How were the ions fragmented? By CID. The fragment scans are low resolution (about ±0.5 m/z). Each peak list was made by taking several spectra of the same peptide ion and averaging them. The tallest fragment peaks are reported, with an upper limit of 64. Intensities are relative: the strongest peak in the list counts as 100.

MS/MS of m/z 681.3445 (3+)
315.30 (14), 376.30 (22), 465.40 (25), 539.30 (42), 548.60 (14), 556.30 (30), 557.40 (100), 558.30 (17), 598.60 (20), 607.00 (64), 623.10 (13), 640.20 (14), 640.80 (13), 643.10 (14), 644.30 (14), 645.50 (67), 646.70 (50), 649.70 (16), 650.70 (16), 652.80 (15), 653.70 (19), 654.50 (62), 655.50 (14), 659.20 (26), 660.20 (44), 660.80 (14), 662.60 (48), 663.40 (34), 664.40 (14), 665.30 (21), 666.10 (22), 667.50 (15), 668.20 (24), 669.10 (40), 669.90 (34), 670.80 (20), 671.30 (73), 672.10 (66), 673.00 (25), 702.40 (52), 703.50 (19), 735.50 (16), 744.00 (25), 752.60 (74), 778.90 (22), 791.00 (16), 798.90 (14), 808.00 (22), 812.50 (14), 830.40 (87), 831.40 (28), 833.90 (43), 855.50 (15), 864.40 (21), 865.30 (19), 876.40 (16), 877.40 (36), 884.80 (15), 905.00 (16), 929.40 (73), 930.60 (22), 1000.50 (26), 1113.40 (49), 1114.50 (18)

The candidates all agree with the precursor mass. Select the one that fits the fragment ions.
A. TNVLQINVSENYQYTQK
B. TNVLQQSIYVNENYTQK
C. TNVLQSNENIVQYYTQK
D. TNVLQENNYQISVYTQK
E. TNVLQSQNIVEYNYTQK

C: TNVLQSNENIVQYYTQK. Compare the matched b and y ions: 10 for A, 9 for B, 14 for C, 8 for D and 9 for E.

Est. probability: 0.99
Matched peaks: 315.30 = b3; 376.30 = y3; 465.40 = y7^2; 539.30 = y4; 556.30 = b5; 557.40 = b10^2; 607.00 = b11^2; 671.30 = b12^2; 702.40 = y5; 703.50 = y5 M+1; 744.00 = y12^2; 752.60 = b13^2; 808.00 = y13^2; 830.40 = y6; 831.40 = y6 M+1; 833.90 = b14^2; 864.40 = y14^2; 929.40 = y7; 930.60 = y7 M+1; 1000.50 = b9; 1113.40 = b10; 1114.50 = b10 M+1